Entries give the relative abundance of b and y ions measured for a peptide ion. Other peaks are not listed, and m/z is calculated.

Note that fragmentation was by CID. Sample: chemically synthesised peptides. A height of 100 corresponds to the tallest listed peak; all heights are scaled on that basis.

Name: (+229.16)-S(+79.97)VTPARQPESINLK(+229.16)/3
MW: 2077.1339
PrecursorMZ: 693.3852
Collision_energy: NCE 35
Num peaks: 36
245.184 2 y2++
302.205 5 y3++
358.747 11 y4++
376.276 87 y1
397.169 19 b1
402.263 7 y5++
461.241 17 b6++
466.784 3 y6++
489.360 32 y2
496.237 9 b2
515.311 19 y7++
525.271 42 b7++
573.797 12 b8++
579.340 57 y8++
597.285 24 b3
603.403 47 y3
638.318 28 b9++
657.391 100 y9++
681.834 74 b10++
716.487 15 y4
738.376 15 b11++
741.435 85 y11++
765.375 24 b5
791.959 59 y12++
795.398 17 b12++
803.519 61 y5
841.494 94 y13++
851.940 19 b13++
921.476 20 b6
932.561 13 y6
1029.614 41 y7
1049.534 7 b7
1146.587 2 b8
1157.673 18 y8
1275.630 2 b9
1362.662 1 b10

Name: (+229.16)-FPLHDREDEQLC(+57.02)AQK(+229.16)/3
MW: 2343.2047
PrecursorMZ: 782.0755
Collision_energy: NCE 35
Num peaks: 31
376.276 12 y1
377.239 22 b1
420.234 1 b5++
474.291 1 b2
488.776 1 y6++
498.285 1 b6++
504.334 7 y2
562.806 3 b7++
575.371 10 y3
587.375 9 b3
610.811 1 y8++
620.320 64 b8++
675.332 3 y9++
684.841 22 b9++
724.434 9 b4
735.402 18 y4
748.870 43 b10++
753.383 67 y10++
805.412 6 b11++
810.896 9 y11++
839.461 21 b5
848.486 7 y5
879.426 7 y12++
885.428 4 b12++
920.946 9 b13++
935.968 6 y13++
976.545 16 y6
984.975 100 b14++
1105.587 24 y7
1220.614 3 y8
1349.657 1 y9

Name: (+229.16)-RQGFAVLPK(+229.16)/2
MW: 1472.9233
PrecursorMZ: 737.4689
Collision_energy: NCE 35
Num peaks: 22
343.244 2 y4++
359.714 2 b4++
376.276 22 y1
386.271 12 b1
395.232 1 b5++
444.766 3 b6++
473.328 100 y2
501.308 4 b7++
514.330 2 b2
549.835 4 b8++
571.351 5 b3
586.413 18 y3
685.481 9 y4
718.420 5 b4
756.518 5 y5
789.457 6 b5
888.525 23 b6
903.586 3 y6
960.608 7 y7
1001.609 61 b7
1088.667 9 y8
1098.662 4 b8

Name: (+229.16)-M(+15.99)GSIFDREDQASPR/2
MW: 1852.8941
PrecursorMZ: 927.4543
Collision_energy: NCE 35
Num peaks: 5
558.299 30 y5
673.326 3 y6
896.439 100 b6
958.470 20 y8
1296.609 20 b9

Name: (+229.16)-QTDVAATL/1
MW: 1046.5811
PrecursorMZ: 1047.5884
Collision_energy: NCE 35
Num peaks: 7
358.229 8 b1
459.276 6 b2
574.303 95 b3
673.372 58 b4
744.409 88 b5
815.446 100 b6
916.494 79 b7

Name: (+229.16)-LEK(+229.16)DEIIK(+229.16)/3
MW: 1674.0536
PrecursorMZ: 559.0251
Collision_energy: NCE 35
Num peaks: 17
188.642 1 y1++
343.254 5 b1
376.276 15 y1
415.281 4 b3++
423.760 5 y5++
472.297 100 b2
489.360 17 y2
537.316 51 b5++
593.858 23 b6++
602.444 34 y3
650.400 15 b7++
666.911 19 y7++
731.486 41 y4
829.555 1 b3
846.513 4 y5
944.582 3 b4
1186.708 1 b6

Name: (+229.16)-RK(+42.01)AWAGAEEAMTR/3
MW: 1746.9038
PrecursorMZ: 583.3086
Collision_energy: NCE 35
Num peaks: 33
175.119 6 y1
276.167 6 y2
278.692 7 b2++
304.147 1 y5++
314.211 7 b3++
368.668 2 y6++
386.271 8 b1
404.187 2 y7++
407.207 30 y3
442.769 30 b5++
468.216 2 y9++
471.280 18 b6++
478.244 51 y4
506.798 31 b7++
556.377 9 b2
571.319 45 b8++
596.774 2 y11++
607.287 32 y5
627.414 7 b3
635.841 100 b9++
671.359 99 b10++
736.329 49 y6
787.403 35 b12++
807.367 14 y7
813.493 6 b4
864.388 49 y8
884.530 5 b5
935.425 18 y9
941.552 3 b6
1012.589 3 b7
1121.504 5 y10
1141.632 2 b8
1192.542 2 y11